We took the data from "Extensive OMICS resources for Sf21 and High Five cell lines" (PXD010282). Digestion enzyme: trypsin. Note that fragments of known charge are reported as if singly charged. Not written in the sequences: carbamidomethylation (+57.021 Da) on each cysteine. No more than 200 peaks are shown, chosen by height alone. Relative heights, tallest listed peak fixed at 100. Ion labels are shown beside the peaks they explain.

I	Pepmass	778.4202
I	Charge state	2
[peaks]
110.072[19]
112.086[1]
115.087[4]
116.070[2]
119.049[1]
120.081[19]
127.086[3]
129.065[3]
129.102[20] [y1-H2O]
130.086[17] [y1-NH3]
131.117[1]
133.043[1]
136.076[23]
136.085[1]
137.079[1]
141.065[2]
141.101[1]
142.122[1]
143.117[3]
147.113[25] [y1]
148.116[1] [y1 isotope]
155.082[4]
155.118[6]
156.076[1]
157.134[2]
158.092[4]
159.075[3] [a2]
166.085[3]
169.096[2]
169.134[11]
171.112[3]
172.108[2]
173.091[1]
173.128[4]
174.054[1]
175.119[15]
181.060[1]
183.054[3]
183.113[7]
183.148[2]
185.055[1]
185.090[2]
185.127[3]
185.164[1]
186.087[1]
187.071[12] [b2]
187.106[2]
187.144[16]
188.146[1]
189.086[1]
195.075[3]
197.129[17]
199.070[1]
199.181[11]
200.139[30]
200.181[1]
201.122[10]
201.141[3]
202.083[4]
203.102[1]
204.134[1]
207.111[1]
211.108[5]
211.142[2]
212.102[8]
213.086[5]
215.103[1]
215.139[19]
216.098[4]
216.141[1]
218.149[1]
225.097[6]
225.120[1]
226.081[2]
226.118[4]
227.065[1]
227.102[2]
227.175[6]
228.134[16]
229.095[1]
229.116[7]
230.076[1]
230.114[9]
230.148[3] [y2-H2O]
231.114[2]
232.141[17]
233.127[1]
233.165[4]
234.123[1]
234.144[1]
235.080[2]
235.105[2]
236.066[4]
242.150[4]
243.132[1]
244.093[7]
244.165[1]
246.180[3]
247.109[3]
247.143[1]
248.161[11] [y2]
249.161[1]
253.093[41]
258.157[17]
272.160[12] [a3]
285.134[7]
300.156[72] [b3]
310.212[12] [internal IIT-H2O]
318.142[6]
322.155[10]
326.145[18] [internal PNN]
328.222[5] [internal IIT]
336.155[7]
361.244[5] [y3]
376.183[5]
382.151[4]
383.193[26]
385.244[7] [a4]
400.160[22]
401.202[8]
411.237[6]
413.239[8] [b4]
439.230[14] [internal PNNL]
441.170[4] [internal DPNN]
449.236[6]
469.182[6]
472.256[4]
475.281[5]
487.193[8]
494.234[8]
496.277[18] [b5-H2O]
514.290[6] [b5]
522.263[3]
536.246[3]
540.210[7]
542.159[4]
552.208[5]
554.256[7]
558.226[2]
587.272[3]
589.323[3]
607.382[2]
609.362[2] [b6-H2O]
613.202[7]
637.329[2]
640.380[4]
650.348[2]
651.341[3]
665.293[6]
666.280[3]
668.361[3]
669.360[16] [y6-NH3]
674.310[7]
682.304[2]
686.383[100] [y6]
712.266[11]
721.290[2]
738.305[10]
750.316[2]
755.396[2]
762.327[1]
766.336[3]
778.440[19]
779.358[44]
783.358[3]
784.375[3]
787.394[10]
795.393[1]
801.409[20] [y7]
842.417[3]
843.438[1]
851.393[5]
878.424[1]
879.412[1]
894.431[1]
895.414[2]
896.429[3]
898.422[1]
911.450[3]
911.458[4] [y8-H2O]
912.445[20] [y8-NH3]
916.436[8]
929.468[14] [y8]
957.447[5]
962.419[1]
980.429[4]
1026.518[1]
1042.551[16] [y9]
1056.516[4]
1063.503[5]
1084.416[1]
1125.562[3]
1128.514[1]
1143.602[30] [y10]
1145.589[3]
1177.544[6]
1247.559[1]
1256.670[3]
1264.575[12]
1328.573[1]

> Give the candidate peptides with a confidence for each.
ADIITIQDPNNLTK (very high, 99%)

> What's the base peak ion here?
The ion y6 accounts for m/z 686.383: the last 6 residues (PNNLTK), charge 1+.

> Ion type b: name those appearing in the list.
b2, b3, b4 and b5.

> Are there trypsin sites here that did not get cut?
None.